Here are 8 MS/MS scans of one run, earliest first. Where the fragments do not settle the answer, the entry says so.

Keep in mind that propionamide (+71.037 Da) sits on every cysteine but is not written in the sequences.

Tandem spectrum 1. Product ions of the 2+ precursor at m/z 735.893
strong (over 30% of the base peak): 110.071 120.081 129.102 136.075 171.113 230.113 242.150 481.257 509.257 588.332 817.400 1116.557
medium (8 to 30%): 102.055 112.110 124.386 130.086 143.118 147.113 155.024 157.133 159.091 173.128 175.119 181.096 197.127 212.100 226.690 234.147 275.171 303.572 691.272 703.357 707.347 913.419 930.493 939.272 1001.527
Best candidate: VAAIDALNDGE(me)LQK
How sure: 85%
Also possible: none
Protein: Heat shock 70kD protein binding protein (ST13, A7E3S8)
Taxon: Bos taurus
Residues whose order the peaks leave open: V1-A2, G10-L12
Explained peaks: y1 at 147.113, y2 at 275.171, y5 at 588.332, y6 at 703.357, y7 at 817.400, y8 at 930.493, y9 at 1001.527, y10 at 1116.557, b2 at 171.113, b3 at 242.150, y1-H2O at 129.102, y1-NH3 at 130.086, a2 at 143.118

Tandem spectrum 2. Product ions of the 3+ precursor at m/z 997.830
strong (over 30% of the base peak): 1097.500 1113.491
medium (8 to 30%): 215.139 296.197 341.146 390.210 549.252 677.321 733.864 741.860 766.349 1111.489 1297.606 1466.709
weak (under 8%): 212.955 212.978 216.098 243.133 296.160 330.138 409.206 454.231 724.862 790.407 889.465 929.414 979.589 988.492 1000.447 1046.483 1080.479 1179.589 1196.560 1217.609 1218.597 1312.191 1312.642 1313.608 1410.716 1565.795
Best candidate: E(me)TAEAFLGYTVTNAVITVPAYFNDSQR
How sure: 15%
Also possible: ETAE(me)AFLGYTVTNAVITVPAYFNDSQR (15%)
Explained peaks, assuming the first: y3 at 390.210, y6 at 766.349, y7 at 929.414, y8 at 1000.447, y9++ at 549.252, y12 at 1410.716, b10 at 1097.500, b11 at 1196.560, b12 at 1297.606, y9-NH3 at 1080.479

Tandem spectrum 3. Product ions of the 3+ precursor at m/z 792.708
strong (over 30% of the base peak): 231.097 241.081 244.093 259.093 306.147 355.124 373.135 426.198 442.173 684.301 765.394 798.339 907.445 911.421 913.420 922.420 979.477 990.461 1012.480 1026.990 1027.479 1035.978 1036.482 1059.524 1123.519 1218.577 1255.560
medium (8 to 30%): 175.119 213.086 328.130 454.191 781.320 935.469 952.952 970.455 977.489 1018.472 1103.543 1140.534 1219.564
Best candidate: EENVGLHQTLDQTLNELNCI and a sodium ion in place of a proton (+21.982 Da), position not fixed by the fragments
How sure: 90%
Also possible: none
Protein: Tropomyosin alpha-4 chain (TPM4, A6QR15)
Taxon: Bos taurus
Explained peaks: y2 at 306.147, y5 at 684.301, y6 at 798.339, y7 at 911.421, y8 at 1012.480, y9 at 1140.534, y10 at 1255.560, y16++ at 952.952, y18++ at 1059.524, b2 at 259.093, b3 at 373.135, b16++ at 922.420, b18++ at 1035.978, y6-NH3 at 781.320, y9-NH3 at 1123.519, b2-H2O at 241.081, b3-H2O at 355.124, b4-H2O at 454.191, b9-H2O at 990.461, b10-H2O at 1103.543, b11-H2O at 1218.577, b11-NH3 at 1219.564, b16-H2O++ at 913.420, b17-NH3++ at 970.455, b18-H2O++ at 1026.990, b18-NH3++ at 1027.479, a2 at 231.097, internal EN at 244.093, b18++ iso1 at 1036.482

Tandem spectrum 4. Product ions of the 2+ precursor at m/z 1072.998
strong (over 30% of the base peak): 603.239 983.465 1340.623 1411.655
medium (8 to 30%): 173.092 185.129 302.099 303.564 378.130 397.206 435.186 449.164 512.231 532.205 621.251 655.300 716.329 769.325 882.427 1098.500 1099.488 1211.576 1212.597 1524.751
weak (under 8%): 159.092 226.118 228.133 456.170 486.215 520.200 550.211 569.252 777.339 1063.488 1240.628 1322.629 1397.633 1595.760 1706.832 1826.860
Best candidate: TAFDDAIAELDTLNE(me)DSYK
How sure: 90%
Also possible: none
Protein: 14-3-3 protein gamma (YWHAG, P68252)
Taxon: Bos taurus
Residues whose order the peaks leave open: T1-A2, F3-D4, S17-K19
Explained peaks: y3 at 397.206, y4 at 512.231, y5 at 655.300, y6 at 769.325, y7 at 882.427, y8 at 983.465, y9 at 1098.500, y10 at 1211.576, y11 at 1340.623, y12 at 1411.655, y13 at 1524.751, y14 at 1595.760, b2 at 173.092, b4 at 435.186, b5 at 550.211, b6 at 621.251, y11-H2O at 1322.629, b5-H2O at 532.205, b6-H2O at 603.239, b7-H2O at 716.329, internal AI at 185.129, internal LN at 228.133, internal DDA at 302.099, internal FDD at 378.130, internal AFDD at 449.164, internal LNE(me)D at 486.215

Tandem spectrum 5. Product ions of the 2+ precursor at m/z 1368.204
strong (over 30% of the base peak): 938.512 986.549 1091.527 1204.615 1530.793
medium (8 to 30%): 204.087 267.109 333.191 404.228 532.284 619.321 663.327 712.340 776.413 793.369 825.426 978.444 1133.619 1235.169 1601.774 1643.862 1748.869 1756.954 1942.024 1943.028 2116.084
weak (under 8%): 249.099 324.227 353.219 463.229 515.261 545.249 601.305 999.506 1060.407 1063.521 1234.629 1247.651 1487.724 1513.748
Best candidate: HEPVGVCGQIIPWNFPLLMQAWK selected as M+1
How sure: 99%
Also possible: none
Protein: Aldehyde dehydrogenase, mitochondrial (ALDH2, P20000)
Taxon: Bos taurus
Residues whose order the peaks leave open: H1-E2, P3-V4, G5-V6, G8-Q9, P12-W13, P16-L17, W22-K23
Explained peaks: y2 at 333.191, y3 at 404.228, y4 at 532.284, y5 at 663.327, y6 at 776.413, y8 at 986.549, y9 at 1133.619, y10 at 1247.651, y12 at 1530.793, y13 at 1643.862, y14 at 1756.954, y16 at 1942.024, y17 at 2116.084, y21++ at 1234.629, b2 at 267.109, b4 at 463.229, b6 at 619.321, b7 at 793.369, b9 at 978.444, b10 at 1091.527, b11 at 1204.615, b13 at 1487.724, b14 at 1601.774, b15 at 1748.869, y4-NH3 at 515.261, y12-NH3 at 1513.748, b2-H2O at 249.099, b6-H2O at 601.305, internal IIP at 324.227, internal PVGV at 353.219, internal PWNF at 545.249, y16 iso1 at 1943.028

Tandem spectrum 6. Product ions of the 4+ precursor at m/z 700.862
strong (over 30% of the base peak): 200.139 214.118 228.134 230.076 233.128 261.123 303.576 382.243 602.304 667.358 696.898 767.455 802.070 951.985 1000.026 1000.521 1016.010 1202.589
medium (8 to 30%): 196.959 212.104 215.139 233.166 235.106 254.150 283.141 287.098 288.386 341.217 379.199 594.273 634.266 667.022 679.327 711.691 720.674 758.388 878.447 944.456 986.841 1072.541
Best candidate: INPAPYLTCESFPHAVDHILQHLL selected as M+1
How sure: 85%
Also possible: none
Protein: Haloacid dehalogenase-like hydrolase domain-containing protein 2 (HDHD2, Q3ZCH9)
Taxon: Bos taurus
Residues whose order the peaks leave open: I1-N2, P3-A4, P5-Y6, T8-C9, E10-F12, P13-Q21, H22-L24
Explained peaks: y3 at 382.243, y12++ at 696.898, y15++ at 878.447, y17++ at 1016.010, y18++ at 1072.541, y20++ at 1202.589, y20+++ at 802.070, b2 at 228.134, b4-NH3 at 379.199, a2 at 200.139

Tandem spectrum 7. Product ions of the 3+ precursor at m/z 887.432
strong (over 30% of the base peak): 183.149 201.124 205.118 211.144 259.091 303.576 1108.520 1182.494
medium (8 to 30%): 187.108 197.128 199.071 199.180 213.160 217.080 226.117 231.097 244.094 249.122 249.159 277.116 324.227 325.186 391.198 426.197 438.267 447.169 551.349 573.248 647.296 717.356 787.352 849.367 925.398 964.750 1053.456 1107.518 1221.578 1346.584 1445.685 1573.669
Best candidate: IDQSEFEGFEYINPLLLSTEESV selected as M+1
How sure: 45%
Also possible: IDQSEFEGFEYIN(deam)PLLLSTEESV (15%)
Explained peaks, assuming the first: y2 at 205.118, b5 at 573.248, b7 at 849.367, b9 at 1053.456, b10 at 1182.494, y2-H2O at 187.108, b4-H2O at 426.197, a2 at 201.124, internal PLL at 324.227, internal INP at 325.186, internal YIN at 391.198, internal STEE at 447.169

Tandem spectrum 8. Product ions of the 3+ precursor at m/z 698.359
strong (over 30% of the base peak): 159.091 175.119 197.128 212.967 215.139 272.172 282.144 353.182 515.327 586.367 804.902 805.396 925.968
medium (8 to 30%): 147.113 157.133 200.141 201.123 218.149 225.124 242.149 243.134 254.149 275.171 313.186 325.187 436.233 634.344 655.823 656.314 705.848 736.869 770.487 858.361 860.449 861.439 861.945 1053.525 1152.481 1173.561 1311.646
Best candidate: EIGAIAQVHAEN(deam)GDLVAEGAK
How sure: 25%
Also possible: none
Explained peaks: y1 at 147.113, y2 at 218.149, y3 at 275.171, y13++ at 656.314, y14++ at 705.848, y16++ at 805.396, y17++ at 861.945, y19++ at 925.968, b2 at 243.134, y2-H2O at 200.141, y2-NH3 at 201.123, b2-H2O at 225.124, b3-H2O at 282.144, b4-H2O at 353.182, a2 at 215.139, internal IGA at 242.149, internal IAQ at 313.186, internal AQVH at 436.233

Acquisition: The sample was obtained from Bos taurus. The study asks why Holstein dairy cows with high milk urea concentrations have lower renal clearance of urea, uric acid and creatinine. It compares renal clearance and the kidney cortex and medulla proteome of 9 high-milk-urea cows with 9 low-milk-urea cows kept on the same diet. Conditions of this sample: strain: German Holstein; material: kidney cortex and medulla; medium: total mixed ration, 15% crude protein. Proteins were proteolysed with trypsin. Source instrument: Q Exactive HF.